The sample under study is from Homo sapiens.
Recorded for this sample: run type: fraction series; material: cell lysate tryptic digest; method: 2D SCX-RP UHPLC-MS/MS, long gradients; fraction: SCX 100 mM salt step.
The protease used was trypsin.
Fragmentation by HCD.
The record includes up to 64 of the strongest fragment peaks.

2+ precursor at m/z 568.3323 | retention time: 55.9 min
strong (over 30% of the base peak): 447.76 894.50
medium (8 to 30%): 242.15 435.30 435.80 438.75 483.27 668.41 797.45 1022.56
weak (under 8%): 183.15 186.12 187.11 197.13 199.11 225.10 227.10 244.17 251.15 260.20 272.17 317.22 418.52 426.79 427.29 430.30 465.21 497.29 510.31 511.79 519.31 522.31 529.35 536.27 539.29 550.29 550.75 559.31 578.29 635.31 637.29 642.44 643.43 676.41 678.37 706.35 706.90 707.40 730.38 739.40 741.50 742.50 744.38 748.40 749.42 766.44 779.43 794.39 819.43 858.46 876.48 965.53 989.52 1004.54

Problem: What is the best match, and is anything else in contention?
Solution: LGAPQ(deam)THLGLK (99%)

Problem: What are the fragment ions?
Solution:
447.76 → y8^2+
894.50 → y8
668.41 → y6
1022.56 → y10
797.45 → y7
483.27 → y9^2+
438.75 → y8-H2O^2+
242.15 → b3
511.79 → y10^2+
227.10 → int(PQ(deam))
317.22 → y3
578.29 → int(PQ(deam)THL)
965.53 → y9
199.11 → int(PQ(deam)-CO)
430.30 → y4
706.35 → b7
635.31 → int(PQ(deam)THLG)
819.43 → b8
251.15 → int(HL)
465.21 → int(PQ(deam)TH)
1004.54 → y10-H2O
260.20 → y2

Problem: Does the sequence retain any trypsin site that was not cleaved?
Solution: Zero missed sites.

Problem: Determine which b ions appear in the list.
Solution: b3, b7 and b8.

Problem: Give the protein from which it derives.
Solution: EF-hand domain-containing protein D1 (EFHD1, Q9BUP0), residues 122 to 132; the same sequence is also encoded elsewhere (other genes: 1).

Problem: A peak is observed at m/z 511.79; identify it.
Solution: m/z 511.79 represents y10^2+, namely the last 10 residues (GAPQTHLGLK), charge 2+.